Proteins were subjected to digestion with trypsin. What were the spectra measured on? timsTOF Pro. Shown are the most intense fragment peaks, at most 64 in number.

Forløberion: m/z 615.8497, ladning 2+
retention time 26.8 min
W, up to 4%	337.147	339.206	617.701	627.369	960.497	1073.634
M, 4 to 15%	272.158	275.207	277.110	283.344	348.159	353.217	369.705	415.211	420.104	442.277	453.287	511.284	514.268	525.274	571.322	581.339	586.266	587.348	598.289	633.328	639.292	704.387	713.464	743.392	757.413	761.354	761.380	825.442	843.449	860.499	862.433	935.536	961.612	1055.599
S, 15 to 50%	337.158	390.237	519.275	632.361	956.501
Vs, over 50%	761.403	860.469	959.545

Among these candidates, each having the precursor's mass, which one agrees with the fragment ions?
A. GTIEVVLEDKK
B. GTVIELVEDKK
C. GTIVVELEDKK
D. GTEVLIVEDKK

Best fit: C
Number of matched b and y ions: 8 for A, 6 for B, 10 for C and 5 for D.

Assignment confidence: very high
Annotated peaks:
| m/z | ion |
|---|---|
| 272.158 | b_3 |
| 275.207 | y_2 |
| 353.217 | b_4-H2O |
| 390.237 | y_3 |
| 519.275 | y_4 |
| 581.339 | b_6-H2O |
| 587.348 | y_10²⁺ |
| 632.361 | y_5 |
| 743.392 | y_6-H2O |
| 761.403 | y_6 |
| 843.449 | y_7-NH3 |
| 860.469 | y_7 |
| 956.501 | b_9 |
| 959.545 | y_8 |
| 1055.599 | y_9-NH3 |